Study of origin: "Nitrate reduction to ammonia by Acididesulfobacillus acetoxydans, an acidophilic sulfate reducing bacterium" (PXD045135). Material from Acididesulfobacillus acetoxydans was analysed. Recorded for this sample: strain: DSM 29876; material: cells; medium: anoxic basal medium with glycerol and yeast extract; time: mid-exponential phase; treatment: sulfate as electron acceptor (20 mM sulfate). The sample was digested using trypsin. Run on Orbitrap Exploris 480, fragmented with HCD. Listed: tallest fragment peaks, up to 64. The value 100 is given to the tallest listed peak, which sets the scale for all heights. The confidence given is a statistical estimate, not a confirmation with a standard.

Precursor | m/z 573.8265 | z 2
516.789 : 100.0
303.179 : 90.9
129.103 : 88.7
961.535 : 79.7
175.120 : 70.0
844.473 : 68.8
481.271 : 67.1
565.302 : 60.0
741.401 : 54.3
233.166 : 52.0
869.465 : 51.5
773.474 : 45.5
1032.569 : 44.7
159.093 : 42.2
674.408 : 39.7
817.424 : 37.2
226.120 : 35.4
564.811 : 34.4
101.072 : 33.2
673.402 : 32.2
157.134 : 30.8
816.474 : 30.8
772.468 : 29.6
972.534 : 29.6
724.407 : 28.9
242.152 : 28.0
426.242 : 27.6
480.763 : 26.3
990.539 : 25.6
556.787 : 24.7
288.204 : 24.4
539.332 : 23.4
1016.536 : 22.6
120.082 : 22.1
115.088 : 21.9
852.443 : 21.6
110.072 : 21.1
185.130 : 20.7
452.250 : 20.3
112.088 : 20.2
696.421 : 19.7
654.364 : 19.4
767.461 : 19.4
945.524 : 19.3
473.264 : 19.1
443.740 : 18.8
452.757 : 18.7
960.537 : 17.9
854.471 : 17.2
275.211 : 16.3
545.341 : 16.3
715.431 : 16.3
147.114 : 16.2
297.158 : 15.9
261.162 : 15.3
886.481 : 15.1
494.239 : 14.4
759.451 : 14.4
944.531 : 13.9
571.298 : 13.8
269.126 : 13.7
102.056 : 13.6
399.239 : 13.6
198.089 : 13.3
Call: LFQGIREQR - 0.95
Calculated mass: 1145.6305 Da
Intensity explained: 32%
Taxon: Acididesulfobacillus acetoxydans
Order not shown by the fragments: L1-F2, Q3-R6
Annotation:
mz,ion
175.12,y1
303.18,y2
886.48,y7
261.16,b2
715.43,b6
844.47,b7
972.53,b8
571.30,y4-NH3
741.40,y6-NH3
869.47,y7-NH3
1016.54,y8-NH3
233.17,a2
816.47,a7
944.53,a8
399.24,int(IRE)
101.07,Q immonium
102.06,E immonium
112.09,R-NH3 immonium
120.08,F immonium